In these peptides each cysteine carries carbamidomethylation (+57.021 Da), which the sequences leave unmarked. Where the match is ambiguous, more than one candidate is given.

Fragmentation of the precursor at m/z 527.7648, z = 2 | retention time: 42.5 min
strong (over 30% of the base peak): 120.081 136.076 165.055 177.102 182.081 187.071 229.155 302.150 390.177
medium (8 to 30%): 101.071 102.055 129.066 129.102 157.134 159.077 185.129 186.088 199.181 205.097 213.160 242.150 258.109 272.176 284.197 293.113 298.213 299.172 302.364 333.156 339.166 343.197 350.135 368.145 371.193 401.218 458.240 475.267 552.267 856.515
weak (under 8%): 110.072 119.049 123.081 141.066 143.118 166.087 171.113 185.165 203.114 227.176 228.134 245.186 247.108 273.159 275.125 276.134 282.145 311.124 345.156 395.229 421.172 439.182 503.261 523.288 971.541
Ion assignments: {"182.08": "y1 +Y", "311.12": "y2 +E", "368.15": "y3 +G", "439.18": "y4 +A", "552.27": "y5 +L", "205.10": "b2 +GF", "333.16": "b3 +Q", "390.18": "b4 +G", "503.26": "b5 +I", "293.11": "y2-H2O", "350.14": "y3-H2O", "421.17": "y4-H2O", "177.10": "a2", "475.27": "a5", "242.15": "internal-LAG", "258.11": "internal-AGE", "284.20": "internal-GIL", "298.21": "internal-ILA", "299.17": "internal-QGI", "371.19": "internal-LAGE", "101.07": "imm Q", "102.06": "imm E", "120.08": "imm F", "136.08": "imm Y"}
What it could be:
1. GFQGILAGEY [near certain, 99%]
PTMs: none | Formula: C49H71N11O15 | Precursor error: +1.8 ppm | Intensity explained: 48% | Bond coverage: 8 of 9 | From protein: ATP synthase subunit beta (atpD, Q5ZRA1) | Protein's organism: Legionella pneumophila | Measured neutral mass: 1053.515 Da | Cleavage: one end was not made by the enzyme | Order taken from the database: G1-F2

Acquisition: The biological material was derived from Legionella pneumophila. The digest was prepared with trypsin. The instrument was Q Exactive, and the fragmentation method was HCD.